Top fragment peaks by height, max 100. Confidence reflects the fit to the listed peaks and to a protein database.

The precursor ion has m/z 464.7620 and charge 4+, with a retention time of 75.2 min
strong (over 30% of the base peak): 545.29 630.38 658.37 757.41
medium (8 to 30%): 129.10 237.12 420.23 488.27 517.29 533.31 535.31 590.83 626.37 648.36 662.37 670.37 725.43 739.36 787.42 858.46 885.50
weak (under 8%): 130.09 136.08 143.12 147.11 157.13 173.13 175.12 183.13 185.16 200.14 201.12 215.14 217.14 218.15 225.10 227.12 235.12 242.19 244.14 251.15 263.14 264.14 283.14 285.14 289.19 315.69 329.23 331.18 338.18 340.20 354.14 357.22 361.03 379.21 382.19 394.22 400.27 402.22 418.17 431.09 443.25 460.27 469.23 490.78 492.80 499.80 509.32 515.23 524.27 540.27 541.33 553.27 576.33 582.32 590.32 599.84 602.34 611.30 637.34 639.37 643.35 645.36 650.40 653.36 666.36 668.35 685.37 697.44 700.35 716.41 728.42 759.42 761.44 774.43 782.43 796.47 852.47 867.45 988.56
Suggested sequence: SRLMGLEALKSHIMAAK
Confidence in the match: 0.99
Modifications: none
Theoretical neutral mass: 1855.0172 Da
Mass error: +0.9 ppm
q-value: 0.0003
Protein's organism: Mus musculus
Precursor neutral mass: 1855.019 Da
Residues whose order the peaks leave open: S1-R2, L3-M4
Ions assigned: 129.10 y1-H2O | 130.09 y1-NH3 | 147.11 y1 | 200.14 y2-H2O | 201.12 y2-NH3 | 218.15 y2 | 225.10 int. SH | 227.12 b2-NH3 | 242.19 int. LK | 244.14 b2 | 251.15 int. HI | 264.14 b5-H2O 2+ | 289.19 y3 | 329.23 a3 | 338.18 int. SHI | 340.20 b3-NH3 | 379.21 y7 2+ | 382.19 int. HIM | 402.22 y4-H2O | 420.23 y4 | 443.25 y8 2+ | 460.27 a4 | 469.23 int. SHIM | 488.27 b4 | 499.80 y9 2+ | 517.29 a5 | 533.31 y5 | 535.31 y10 2+ | 545.29 b5 | 590.83 y11-H2O 2+ | 599.84 y11 2+ | 630.38 a6 | 653.36 b12-H2O 2+ | 658.37 b6 | 662.37 b12 2+ | 670.37 y6 | 757.41 y7 | 759.42 a7 | 787.42 b7 | 858.46 b8 | 885.50 y8

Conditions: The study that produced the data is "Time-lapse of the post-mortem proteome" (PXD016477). The sample was obtained from Mus musculus. Conditions of this sample: strain: CBB6F1; material: mandible (dentary); genotype: wild type; treatment: post-mortem at 21 °C; time: 24 h post-mortem. For digestion, trypsin was used. Instrument for these spectra: Q Exactive.